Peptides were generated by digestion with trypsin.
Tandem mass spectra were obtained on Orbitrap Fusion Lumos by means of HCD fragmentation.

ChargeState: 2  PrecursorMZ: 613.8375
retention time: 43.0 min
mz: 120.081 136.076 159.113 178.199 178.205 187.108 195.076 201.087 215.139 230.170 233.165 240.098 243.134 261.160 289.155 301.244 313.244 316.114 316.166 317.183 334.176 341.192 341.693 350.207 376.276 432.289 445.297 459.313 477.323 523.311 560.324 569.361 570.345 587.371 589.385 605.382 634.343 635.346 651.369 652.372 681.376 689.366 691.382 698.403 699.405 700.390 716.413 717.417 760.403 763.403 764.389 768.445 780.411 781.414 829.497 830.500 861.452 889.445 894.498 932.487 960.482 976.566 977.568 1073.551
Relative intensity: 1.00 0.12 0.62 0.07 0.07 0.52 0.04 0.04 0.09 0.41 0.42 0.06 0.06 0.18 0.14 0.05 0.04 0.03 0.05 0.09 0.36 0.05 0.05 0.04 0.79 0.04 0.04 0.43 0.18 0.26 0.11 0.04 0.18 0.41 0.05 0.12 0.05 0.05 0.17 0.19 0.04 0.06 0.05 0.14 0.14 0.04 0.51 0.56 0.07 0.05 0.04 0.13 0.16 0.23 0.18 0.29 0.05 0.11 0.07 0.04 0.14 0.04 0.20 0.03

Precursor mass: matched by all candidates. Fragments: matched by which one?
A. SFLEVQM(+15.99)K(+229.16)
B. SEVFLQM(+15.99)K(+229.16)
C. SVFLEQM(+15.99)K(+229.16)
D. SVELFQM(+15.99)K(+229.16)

Answer: C
Tally of matched b and y ions: 3 for A, 3 for B, 6 for C and 4 for D.

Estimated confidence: 0.99
Peak identities:
376.276 y1 +K(+229.16)
523.311 y2 +M(+15.99)
651.369 y3 +Q
780.411 y4 +E
187.108 b2 +SV
334.176 b3 +F
459.313 y2-CH4SO
587.371 y3-CH4SO
634.343 y3-NH3
716.413 y4-CH4SO
829.497 y5-CH4SO
976.566 y6-CH4SO
316.166 b3-H2O
159.113 a2
120.081 imm F
230.170 intact tag